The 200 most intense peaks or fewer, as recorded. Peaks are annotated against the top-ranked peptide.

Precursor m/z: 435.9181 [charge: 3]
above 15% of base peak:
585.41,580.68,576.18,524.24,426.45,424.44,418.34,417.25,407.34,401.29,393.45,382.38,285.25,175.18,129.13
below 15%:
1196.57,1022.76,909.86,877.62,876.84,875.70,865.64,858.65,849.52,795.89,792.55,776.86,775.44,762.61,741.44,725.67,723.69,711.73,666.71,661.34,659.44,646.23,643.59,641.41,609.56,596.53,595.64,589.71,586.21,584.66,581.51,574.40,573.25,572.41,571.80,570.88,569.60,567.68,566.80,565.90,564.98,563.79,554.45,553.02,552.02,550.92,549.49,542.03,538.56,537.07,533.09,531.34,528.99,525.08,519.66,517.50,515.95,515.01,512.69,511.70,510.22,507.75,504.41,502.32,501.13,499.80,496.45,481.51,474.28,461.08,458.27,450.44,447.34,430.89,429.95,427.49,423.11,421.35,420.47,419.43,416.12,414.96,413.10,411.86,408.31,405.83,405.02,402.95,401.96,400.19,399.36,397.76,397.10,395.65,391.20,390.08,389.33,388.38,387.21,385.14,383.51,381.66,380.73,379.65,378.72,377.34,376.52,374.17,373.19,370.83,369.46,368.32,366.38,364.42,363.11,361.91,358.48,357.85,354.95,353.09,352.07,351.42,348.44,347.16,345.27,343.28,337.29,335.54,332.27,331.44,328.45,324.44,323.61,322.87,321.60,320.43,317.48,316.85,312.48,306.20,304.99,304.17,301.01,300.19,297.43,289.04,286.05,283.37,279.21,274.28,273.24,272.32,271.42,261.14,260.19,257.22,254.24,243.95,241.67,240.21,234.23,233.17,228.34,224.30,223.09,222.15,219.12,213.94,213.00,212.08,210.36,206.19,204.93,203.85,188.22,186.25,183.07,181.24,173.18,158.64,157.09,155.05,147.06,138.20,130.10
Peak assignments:
m/z 129.13: y1-H2O
m/z 147.06: y1
m/z 260.19: y2
m/z 285.25: b2
m/z 306.20: b5++
m/z 397.10: y3 or y7++
m/z 429.95: prec-H2O+++
m/z 511.70: y9++
m/z 524.24: b9++
m/z 580.68: b10++
m/z 584.66: y10++
m/z 792.55: y7
Proposed sequence: HFTKPQVAHIK
ID confidence: almost certain
Close rivals: none found
Error: -2.2 ppm
Intensity explained: 19%
Cleavages seen: 6 of 10
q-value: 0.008
Observed mass: 1304.732 Da

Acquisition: Taxon: Bacteroides thetaiotaomicron. Experimental condition: strain: 3731. The proteins had been digested by trypsin. Recorded with CID fragmentation (instrument: LTQ Orbitrap Classic). The fragment scans are low resolution (about ±0.5 m/z).